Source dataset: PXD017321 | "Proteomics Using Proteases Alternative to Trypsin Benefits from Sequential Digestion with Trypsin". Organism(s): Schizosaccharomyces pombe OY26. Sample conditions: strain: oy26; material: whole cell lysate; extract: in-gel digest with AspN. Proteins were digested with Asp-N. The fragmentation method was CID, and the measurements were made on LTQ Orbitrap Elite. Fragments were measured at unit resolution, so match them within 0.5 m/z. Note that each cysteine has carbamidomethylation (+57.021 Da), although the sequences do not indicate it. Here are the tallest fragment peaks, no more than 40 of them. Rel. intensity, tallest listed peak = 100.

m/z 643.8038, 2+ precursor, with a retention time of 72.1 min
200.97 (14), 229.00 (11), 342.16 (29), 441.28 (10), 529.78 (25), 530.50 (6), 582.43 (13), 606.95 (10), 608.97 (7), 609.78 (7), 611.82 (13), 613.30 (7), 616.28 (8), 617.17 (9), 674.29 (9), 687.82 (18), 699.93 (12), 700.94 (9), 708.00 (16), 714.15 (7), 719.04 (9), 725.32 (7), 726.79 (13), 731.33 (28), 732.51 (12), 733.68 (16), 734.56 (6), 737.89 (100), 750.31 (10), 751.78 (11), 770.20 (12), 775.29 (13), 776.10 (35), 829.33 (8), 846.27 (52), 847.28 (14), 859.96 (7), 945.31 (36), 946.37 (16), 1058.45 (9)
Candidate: DIIVDGGNSHYP, probability 99%
Molecular formula: C56H83N15O20
Precursor mass error: -0.6 ppm
Explained intensity: 45%
Backbone bonds with an ion: 6 of 11
Protein: 6-phosphogluconate dehydrogenase, decarboxylating (SPBC660.16, P78812)
Taxon: Schizosaccharomyces pombe
Neutral mass: 1285.593 Da
Peak identities: 846.27 is y8 | 945.31 is y9 | 342.16 is b3 | 731.33 is y7 | 529.78 is y10++ | 946.37 is y9 M+1 | 847.28 is y8 M+1 | 200.97 is a2 | 732.51 is y7 M+1 | 229.00 is b2 | 441.28 is b4 | 1058.45 is y10 | 617.17 is y5 | 674.29 is y6 | 829.33 is y8-NH3 | 714.15 is y7-NH3 | 613.30 is b6